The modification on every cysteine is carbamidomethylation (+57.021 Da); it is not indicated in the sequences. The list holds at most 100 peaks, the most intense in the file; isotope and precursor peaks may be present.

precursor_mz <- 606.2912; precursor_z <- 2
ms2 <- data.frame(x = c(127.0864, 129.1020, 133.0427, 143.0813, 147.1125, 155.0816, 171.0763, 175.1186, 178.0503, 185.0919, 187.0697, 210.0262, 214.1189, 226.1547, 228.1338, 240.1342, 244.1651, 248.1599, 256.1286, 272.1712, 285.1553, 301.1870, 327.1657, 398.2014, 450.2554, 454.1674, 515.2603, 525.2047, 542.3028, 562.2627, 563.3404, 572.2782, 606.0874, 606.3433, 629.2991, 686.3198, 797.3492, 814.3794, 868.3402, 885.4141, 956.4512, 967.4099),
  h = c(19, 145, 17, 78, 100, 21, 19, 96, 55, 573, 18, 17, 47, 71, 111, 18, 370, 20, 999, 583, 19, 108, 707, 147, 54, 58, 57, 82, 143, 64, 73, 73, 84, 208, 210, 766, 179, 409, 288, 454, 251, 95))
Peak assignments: 143.0813 internal-AA | 175.1186 y1 | 185.0919 b2 | 187.0697 internal-GE | 214.1189 internal-AAA | 228.1338 a3 | 256.1286 b3 | 272.1712 y2 | 285.1553 internal-AAAA | 327.1657 b4 | 398.2014 b5 | 515.2603 y5 | 572.2782 y6 | 629.2991 y7 | 686.3198 y8 | 797.3492 y9-17 | 814.3794 y9 | 885.4141 y10 | 956.4512 y11
Best hit: [Acetyl]-AAAAAQGGGGGEPR
Reliability: 99%
Modified residues: acetylation on the N-terminus; Cleavages seen: 10 of 13; Protein match: Mitogen-activated protein kinase 3 (MAPK3, P27361); Residues: 2-15; Measured neutral mass: 1210.568 Da; Order not shown by the fragments: A1-A2, G10-E12

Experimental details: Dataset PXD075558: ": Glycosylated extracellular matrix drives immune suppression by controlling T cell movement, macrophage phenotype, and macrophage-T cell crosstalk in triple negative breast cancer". Species sampled: Homo sapiens. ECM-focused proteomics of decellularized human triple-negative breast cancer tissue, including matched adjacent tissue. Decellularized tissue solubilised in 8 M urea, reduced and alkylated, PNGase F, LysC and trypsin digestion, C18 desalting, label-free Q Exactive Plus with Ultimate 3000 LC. Enzyme: trypsin.